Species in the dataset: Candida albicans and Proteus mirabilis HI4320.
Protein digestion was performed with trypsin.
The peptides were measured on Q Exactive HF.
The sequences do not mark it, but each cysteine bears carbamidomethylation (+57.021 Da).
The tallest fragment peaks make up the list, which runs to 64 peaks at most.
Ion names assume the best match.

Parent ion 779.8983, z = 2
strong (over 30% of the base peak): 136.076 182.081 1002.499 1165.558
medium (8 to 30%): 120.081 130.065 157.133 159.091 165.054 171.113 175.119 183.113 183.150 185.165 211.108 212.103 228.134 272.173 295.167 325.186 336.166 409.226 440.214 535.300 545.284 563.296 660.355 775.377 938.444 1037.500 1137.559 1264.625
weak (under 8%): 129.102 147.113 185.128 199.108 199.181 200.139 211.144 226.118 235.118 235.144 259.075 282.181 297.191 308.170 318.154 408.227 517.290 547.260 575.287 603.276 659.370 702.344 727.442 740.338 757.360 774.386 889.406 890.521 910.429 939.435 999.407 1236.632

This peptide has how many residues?
Number of residues: 13.

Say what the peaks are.
- 182.08: y_1
- 295.17: y_2
- 228.13: b_2
- 325.19: b_3
- 563.30: b_5
- 774.39: b_7
- 1002.50: b_9
- 1165.56: b_10
- 1264.63: b_11
- 211.11: b_2-17
- 408.23: b_4-18
- 545.28: b_5-18
- 757.36: b_7-17
- 200.14: a_2
- 297.19: a_3
- 535.30: a_5
- 1137.56: a_10
- 1236.63: a_11
- 171.11: internal PT-28
- 199.11: internal PT
- 212.10: internal NP
- 235.12: internal HP
- 318.15: internal PTH-18
- 336.17: internal PTH
- 440.21: internal PNID
- 547.26: internal PTHPN
- 603.28: internal PNIDY
- 702.34: internal PNIDYV
- 136.08: imm Y

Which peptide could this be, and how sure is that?
LNPTHPNIDYVLY [99%]

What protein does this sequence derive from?
Outer membrane protein assembly factor BamD (bamD, B4EUX3, Proteus mirabilis), residues 99 to 111.

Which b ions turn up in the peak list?
b2, b3, b5, b7, b9, b10 and b11.

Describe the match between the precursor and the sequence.
Using the theoretical m/z of 779.8986, one obtains an error of -0.4 ppm.